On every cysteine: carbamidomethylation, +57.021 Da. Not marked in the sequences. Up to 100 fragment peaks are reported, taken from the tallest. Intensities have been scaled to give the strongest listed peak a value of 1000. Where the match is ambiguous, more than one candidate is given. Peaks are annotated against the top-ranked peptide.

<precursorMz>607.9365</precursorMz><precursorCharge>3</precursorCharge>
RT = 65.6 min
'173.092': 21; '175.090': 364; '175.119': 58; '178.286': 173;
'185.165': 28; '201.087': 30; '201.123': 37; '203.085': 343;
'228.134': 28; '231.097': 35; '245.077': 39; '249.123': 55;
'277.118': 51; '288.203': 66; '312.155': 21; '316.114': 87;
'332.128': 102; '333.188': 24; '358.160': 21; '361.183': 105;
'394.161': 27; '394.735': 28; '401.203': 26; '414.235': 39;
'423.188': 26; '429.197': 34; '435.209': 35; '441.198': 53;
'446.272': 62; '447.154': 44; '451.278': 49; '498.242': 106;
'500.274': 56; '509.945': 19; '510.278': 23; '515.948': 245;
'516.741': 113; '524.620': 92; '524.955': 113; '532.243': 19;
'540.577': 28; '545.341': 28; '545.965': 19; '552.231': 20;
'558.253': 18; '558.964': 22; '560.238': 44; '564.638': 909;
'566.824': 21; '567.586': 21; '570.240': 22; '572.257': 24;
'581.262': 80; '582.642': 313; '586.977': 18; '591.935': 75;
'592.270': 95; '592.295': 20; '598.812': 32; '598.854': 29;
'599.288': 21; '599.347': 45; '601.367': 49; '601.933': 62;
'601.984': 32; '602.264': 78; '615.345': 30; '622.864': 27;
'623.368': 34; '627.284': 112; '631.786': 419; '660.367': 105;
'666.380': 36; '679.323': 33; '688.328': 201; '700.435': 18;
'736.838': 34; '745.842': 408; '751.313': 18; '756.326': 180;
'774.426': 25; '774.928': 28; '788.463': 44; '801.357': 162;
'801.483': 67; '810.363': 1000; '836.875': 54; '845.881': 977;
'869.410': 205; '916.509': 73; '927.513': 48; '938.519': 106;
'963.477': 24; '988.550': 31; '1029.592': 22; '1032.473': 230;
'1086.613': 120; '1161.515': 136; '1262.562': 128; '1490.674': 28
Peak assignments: 175.119 = y(1); 361.183 = y(3); 498.242 = y(4); 627.284 = y(5); 756.326 = y(6); 869.410 = y(7); 435.209 = y(7)^2; 1032.473 = y(8); 516.741 = y(8)^2; 1161.515 = y(9); 581.262 = y(9)^2; 1262.562 = y(10); 631.786 = y(10)^2; 688.328 = y(11)^2; 1490.674 = y(12); 745.842 = y(12)^2; 810.363 = y(13)^2; 540.577 = y(13)^3; 845.881 = y(14)^2; 203.085 = b(2); 332.128 = b(3); 447.154 = b(4); 560.238 = b(5); 572.257 = y(9)-H2O^2; 679.323 = y(11)-H2O^2; 736.838 = y(12)-H2O^2; 801.357 = y(13)-H2O^2; 836.875 = y(14)-H2O^2; 175.090 = a(2); 532.243 = a(5); 601.933 = parent-H2O^3; 602.264 = parent-NH3^3; 173.092 = internal AE-CO; 201.087 = internal AE; 231.097 = internal TE; 245.077 = internal ED; 316.114 = internal AED; 358.160 = internal EDL; 394.161 = internal TEY; 429.197 = internal AEDL
Proposed sequence: MAEDLTEYLEEHGER (0.99)
PTMs: none | Share of listed intensity explained: 61% | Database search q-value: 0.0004 | Protein: UvrABC system protein B (uvrB, P0A8F9) | Location: 458-472 | Organism: Escherichia coli | Precursor neutral mass: 1820.788 Da | Order taken from the database: G13-E14

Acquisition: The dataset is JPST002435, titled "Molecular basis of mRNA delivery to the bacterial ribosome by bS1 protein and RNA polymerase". The material is from Escherichia coli. Sample conditions: fraction: peptide SEC fraction 11. The sample was digested using trypsin. MS used: Orbitrap Fusion Lumos.